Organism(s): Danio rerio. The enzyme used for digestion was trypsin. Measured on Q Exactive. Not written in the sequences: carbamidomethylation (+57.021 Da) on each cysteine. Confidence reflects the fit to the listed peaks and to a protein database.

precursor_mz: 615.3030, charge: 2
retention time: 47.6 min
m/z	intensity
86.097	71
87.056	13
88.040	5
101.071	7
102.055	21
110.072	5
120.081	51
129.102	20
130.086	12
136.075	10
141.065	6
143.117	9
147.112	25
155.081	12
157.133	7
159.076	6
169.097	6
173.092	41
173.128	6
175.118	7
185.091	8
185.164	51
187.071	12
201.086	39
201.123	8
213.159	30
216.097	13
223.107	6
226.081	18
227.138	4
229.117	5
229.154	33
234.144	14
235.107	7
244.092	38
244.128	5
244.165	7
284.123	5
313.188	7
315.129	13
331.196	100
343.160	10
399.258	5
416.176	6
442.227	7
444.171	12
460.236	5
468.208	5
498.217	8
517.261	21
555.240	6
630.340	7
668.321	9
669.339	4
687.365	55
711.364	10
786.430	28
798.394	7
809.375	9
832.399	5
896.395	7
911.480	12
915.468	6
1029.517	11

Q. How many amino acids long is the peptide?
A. It has 12 residues.

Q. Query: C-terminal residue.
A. K = lysine.

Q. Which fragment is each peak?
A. 147.112 [y1 +K]; 234.144 [y2 +S]; 331.196 [y3 +P]; 460.236 [y4 +E]; 517.261 [y5 +G]; 630.340 [y6 +L]; 687.365 [y7 +G]; 786.430 [y8 +V]; 915.468 [y9 +E]; 1029.517 [y10 +N]; 201.086 [b2 +AE]; 315.129 [b3 +N]; 444.171 [b4 +E]; 129.102 [y1-18]; 130.086 [y1-17]; 313.188 [y3-18]; 442.227 [y4-18]; 173.092 [a2]; 416.176 [a4]; 159.076 [GE-28 internal]; 185.091 [PS internal]; 187.071 [GE internal]; 201.123 [EV-28 internal]; 216.097 [EN-28 internal]; 226.081 [EN-18 internal]; 229.117 [EV internal]; 244.092 [EN internal]; 284.123 [GEP internal]; 343.160 [NEV internal]; 86.097 [Imm-L/I]; 87.056 [Imm-N]; 102.055 [Imm-E]

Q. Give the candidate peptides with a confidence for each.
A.
#1 AENEVGLGEPSK [99%]

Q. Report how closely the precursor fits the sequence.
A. We calculate m/z 615.3040, so the error is -1.7 ppm.

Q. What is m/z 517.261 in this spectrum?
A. The identity of the m/z 517.261 peak is y5: the last 5 residues (GEPSK), charge 1+.